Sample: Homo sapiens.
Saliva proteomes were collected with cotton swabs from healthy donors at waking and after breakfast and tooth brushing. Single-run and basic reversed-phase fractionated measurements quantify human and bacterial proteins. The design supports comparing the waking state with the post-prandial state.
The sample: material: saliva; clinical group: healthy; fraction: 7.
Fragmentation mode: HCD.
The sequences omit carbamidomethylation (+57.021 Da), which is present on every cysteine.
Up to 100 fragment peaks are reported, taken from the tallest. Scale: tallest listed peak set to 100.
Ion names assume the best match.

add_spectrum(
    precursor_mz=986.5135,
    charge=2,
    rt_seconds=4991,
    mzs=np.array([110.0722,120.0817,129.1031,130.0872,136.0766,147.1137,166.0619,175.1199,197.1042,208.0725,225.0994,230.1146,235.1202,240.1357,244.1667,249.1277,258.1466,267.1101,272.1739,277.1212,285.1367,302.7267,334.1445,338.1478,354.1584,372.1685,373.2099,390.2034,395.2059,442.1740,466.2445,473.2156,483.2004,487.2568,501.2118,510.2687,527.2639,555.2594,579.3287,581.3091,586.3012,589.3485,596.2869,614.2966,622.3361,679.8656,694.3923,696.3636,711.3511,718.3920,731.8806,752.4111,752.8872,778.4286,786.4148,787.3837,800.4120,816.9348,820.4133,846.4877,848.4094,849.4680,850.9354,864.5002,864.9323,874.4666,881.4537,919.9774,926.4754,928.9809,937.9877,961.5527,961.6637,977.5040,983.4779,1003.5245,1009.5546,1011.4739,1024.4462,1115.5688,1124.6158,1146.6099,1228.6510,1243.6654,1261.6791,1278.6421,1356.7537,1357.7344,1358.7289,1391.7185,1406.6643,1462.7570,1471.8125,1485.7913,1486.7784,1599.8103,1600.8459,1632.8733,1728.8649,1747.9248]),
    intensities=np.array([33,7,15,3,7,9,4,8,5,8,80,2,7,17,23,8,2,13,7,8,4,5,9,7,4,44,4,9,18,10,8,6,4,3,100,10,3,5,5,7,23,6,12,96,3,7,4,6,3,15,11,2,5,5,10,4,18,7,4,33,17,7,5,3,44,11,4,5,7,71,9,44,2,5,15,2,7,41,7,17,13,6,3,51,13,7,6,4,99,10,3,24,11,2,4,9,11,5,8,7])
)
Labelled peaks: 110.0722 [immonium H] | 120.0817 [immonium F] | 136.0766 [immonium Y] | 197.1042 [a2] | 225.0994 [b2] | 235.1202 [int PH] | 244.1667 [y2] | 258.1466 [int Q[+0.9840]K] | 267.1101 [int HQ[+0.9840]] | 277.1212 [int FE] | 285.1367 [int HF] | 338.1478 [int AHQ[+0.9840]] | 354.1584 [b3-H2O] | 372.1685 [b3] | 373.2099 [y3] | 390.2034 [int FEL] | 395.2059 [int HQ[+0.9840]K] | 466.2445 [int AHQ[+0.9840]K] | 473.2156 [a4] | 483.2004 [b4-H2O] | 487.2568 [int FELP] | 501.2118 [b4] | 510.2687 [y4] | 527.2639 [int HFEL] | 581.3091 [y5] | 586.3012 [a5] | 589.3485 [int PGLLAH] | 596.2869 [b5-H2O] | 614.2966 [b5] | 679.8656 [y12^2+] | 694.3923 [y6] | 696.3636 [b12^2+] | 711.3511 [b6] | 731.8806 [b13^2+] | 800.4120 [b14^2+] | 820.4133 [a7] | 848.4094 [b7] | 864.5002 [y8] | 864.9323 [b15^2+] | 874.4666 [y15^2+] | 919.9774 [b16-H2O^2+] | 928.9809 [b16^2+] | 961.5527 [y9] | 977.5040 [parent-H2O^2+] | 983.4779 [a8] | 1011.4739 [b8] | 1124.6158 [y10] | 1261.6791 [y11] | 1278.6421 [b11] | 1358.7289 [y12] | 1391.7185 [b12] | 1462.7570 [b13] | 1471.8125 [y13] | 1599.8103 [b14] | 1600.8459 [y14] | 1728.8649 [b15] | 1747.9248 [y15]
Peptide call: SHFELPHYPGLLAHQ[+0.9840]KP
How sure: 0.99
Mods: deamidation on Q15 | Chemical formula: C93H134N24O24 | Cleavages seen: 14 of 16 | Protein: Mucin-7 (MUC7, Q8TAX7) | Location: 41-57 | Organism: Homo sapiens | Precursor neutral mass: 1971.012 Da | Order not shown by the fragments: S1-H2, G10-L11